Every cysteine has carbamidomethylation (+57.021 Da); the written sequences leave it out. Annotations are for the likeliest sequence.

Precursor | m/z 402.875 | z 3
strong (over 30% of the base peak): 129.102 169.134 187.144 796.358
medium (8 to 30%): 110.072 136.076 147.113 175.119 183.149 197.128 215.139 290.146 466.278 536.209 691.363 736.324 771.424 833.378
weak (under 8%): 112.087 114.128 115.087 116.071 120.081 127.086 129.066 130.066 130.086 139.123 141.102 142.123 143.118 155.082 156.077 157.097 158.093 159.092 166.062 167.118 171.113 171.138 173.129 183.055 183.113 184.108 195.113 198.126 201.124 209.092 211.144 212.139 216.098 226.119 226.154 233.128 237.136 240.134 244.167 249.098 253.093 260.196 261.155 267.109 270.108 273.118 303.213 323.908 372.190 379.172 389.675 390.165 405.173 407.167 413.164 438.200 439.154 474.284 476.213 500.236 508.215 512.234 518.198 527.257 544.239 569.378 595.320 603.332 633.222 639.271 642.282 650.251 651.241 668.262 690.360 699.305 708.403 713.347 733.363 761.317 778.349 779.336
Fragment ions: 147.113 y1 +K | 261.155 y2 +N | 527.257 y4 +HE | 642.282 y5 +D | 699.305 y6 +G | 796.358 y7 +P | 215.139 b2 +TI | 129.102 y1-H2O | 130.086 y1-NH3 | 372.190 y3-H2O | 778.349 y7-H2O | 779.336 y7-NH3 | 389.675 y7-H2O(2+) | 390.165 y7-NH3(2+) | 197.128 b2-H2O | 187.144 a2 | 270.108 int. PGD | 407.167 int. PGDH | 439.154 int. GDHE | 536.209 int. PGDHE | 650.251 int. PGDHEN | 110.072 H immonium
Shortlist:
* TIPVPGDHENK, 99%
Molecular formula: C52H83N15O18
Theoretical neutral mass: 1205.6041 Da
Explained intensity: 46%
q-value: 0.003
Observed mass: 1205.603 Da

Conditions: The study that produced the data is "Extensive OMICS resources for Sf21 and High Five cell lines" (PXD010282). Species listed for the study: Spodoptera frugiperda and Trichoplusia ni. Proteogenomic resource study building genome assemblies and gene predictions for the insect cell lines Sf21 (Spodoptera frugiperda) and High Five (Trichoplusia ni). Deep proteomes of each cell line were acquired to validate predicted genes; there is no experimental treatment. Sample conditions: strain: Sf21; material: cells; extract: tryptic peptides, high pH reversed-phase prefractionated; method: MaxQuant Andromeda peak list, HCD FTMS. Enzyme used for proteolysis: trypsin. Fragment m/z values are singly charged equivalents where a charge could be assigned, and as recorded otherwise.